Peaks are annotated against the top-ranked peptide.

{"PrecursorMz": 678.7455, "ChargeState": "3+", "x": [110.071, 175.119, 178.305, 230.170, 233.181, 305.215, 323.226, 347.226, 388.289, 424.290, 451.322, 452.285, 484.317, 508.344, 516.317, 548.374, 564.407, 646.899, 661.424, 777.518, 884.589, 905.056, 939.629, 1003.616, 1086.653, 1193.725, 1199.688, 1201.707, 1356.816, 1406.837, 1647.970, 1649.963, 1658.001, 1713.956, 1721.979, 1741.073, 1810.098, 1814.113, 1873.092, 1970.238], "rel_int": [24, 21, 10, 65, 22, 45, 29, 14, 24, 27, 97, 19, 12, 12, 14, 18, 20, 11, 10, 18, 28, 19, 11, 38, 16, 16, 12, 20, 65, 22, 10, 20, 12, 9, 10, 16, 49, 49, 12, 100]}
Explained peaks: y1 +K(tmtpro) = 451.322, y2 +I = 564.407, y4 +VN = 777.518, y6 +PE = 1003.616, b1 +(tmtpro)-F = 452.285, b2 +K(tmtpro) = 884.589, b3^2+ +M(ox) = 516.317, y3-17 = 661.424, y7-64 = 1086.653, b5-64 = 1193.725, b7-64 = 1406.837, a1 = 424.290, tag ion = 305.215
Proposed peptide: (tmtpro)-FK(tmtpro)M(ox)PEVNIK(tmtpro)
Probability: 99%
Other contenders: -
Elemental formula: C75[13C]21H159N15[15N]6O23S
Bond coverage: 6 of 8
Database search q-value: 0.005
Order not shown by the fragments: P4-E5, V6-N7

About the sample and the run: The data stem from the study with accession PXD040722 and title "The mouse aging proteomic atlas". Origin (species): Mus musculus. Sample details: strain: C57BL/6J; genotype: wild type; mixed in run: ages 6, 15, 24 and 30 months. Proteins were digested with trypsin. The peptides were measured on Orbitrap Fusion Lumos.